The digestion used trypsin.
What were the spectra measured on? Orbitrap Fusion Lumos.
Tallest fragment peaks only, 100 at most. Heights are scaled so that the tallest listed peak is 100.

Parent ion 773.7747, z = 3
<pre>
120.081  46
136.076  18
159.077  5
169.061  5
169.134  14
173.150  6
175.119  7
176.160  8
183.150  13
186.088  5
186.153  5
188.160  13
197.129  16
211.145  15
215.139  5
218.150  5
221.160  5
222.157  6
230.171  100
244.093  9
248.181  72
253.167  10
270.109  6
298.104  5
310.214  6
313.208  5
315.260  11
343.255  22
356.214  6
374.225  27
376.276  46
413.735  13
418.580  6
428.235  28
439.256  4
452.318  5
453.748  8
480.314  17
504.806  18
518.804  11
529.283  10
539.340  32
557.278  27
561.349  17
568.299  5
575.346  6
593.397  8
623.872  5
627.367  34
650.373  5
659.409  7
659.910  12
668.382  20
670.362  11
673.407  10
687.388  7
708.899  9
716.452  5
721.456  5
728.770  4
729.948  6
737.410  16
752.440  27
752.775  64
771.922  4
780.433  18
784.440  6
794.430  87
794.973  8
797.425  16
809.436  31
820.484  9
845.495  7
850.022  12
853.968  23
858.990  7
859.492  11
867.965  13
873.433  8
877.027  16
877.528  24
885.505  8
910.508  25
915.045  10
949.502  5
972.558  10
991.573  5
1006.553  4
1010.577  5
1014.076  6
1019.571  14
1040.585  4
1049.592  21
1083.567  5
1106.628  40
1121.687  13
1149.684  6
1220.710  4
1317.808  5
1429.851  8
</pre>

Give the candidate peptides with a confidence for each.
(tmt)-M(ox)DELRPLIPVLEEYK(tmt)
Confidence in the match: 0.99

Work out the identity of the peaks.
* 136.076 = imm Y
* 230.171 = intact tag
* 376.276 = y1
* 428.235 = b2-CH4SO
* 539.340 = y2
* 557.278 = b3-CH4SO
* 650.373 = y3-H2O
* 668.382 = y3
* 670.362 = b4-CH4SO
* 752.440 = p-CH4SO+++
* 752.775 = p-CH4SO+++ 13C
* 797.425 = y4
* 850.022 = y12++
* 873.433 = b5-NH3
* 910.508 = y5
* 991.573 = y6-H2O
* 1083.567 = b7-NH3
* 1106.628 = y7
* 1149.684 = b8-CH4SO
* 1429.851 = y10

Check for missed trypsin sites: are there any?
No.